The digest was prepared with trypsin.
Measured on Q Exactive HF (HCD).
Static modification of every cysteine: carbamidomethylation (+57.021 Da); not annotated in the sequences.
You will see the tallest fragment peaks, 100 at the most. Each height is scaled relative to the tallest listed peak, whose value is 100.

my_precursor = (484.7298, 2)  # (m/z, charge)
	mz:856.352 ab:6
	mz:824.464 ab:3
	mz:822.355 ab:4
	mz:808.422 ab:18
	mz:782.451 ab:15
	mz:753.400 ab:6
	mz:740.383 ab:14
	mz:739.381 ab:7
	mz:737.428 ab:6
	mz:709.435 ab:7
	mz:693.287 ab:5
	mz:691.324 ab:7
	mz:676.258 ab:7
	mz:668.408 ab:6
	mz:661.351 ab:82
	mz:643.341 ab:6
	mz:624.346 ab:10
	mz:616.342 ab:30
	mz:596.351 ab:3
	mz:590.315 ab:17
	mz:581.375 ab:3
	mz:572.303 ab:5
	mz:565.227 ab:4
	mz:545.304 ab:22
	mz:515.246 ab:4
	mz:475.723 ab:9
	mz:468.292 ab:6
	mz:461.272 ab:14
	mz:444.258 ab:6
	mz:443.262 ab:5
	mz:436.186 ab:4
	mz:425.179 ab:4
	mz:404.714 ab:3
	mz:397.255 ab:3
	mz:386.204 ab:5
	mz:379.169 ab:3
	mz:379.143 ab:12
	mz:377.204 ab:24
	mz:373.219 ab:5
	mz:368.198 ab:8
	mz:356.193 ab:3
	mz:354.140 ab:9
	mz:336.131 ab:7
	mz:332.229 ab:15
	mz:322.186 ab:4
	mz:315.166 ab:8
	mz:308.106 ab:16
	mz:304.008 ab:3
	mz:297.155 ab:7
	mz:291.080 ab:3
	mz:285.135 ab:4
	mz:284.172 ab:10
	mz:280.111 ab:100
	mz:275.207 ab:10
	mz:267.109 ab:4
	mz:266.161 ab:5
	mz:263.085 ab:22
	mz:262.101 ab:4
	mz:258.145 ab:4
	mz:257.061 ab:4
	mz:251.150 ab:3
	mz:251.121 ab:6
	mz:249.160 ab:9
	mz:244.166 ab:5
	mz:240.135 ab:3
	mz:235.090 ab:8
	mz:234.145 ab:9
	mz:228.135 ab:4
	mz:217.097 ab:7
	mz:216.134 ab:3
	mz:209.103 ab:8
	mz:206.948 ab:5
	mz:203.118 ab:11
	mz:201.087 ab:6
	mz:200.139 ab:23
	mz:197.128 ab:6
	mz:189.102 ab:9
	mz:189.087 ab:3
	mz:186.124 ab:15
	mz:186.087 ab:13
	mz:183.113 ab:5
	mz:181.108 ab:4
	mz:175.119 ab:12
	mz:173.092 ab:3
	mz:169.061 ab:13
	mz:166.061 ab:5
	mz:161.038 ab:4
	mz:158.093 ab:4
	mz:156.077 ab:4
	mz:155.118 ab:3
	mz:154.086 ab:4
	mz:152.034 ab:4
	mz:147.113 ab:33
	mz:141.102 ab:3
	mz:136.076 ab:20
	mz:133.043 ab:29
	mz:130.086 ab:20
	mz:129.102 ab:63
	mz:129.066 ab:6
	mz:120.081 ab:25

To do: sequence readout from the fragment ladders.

The neutral mass calculated from the precursor m/z 484.7298 and charge 2+ is 967.445 Da.

The y series is read from the C-terminus and starts from water plus a proton (19.018):
y1 147.113: +128.095 = K
y2 275.207: +128.094 = K
y3 332.229: +57.022 = G
y4 461.272: +129.043 = E
y5 590.315: +129.043 = E
y6 661.351: +71.036 = A
y7 808.422: +147.071 = F
Taking the last y ion from MH+ leaves 160.03 = C(+57.02)

b-ion ladder, read starting at the N-terminus, from a single proton (1.007):
b2 308.106: +307.099 = a gap consistent with C(+57.02) + F
b3 379.143: +71.037 = A

Record: peptide CFAEEGKK, matched; mass 967.443 Da, calculated.

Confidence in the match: very strong
Matched peaks:
120.081: immonium F
129.102: y1-H2O+
130.086: y1-NH3+
133.043: a1+
147.113: y1+
275.207: y2+
280.111: a2+
297.155: int EGK-H2O
308.106: b2+
315.166: int EGK
332.229: y3+
379.143: b3+
404.714: y7++
443.262: y4-H2O+
461.272: y4+
475.723: prec-H2O++
572.303: y5-H2O+
590.315: y5+
643.341: y6-H2O+
661.351: y6+
808.422: y7+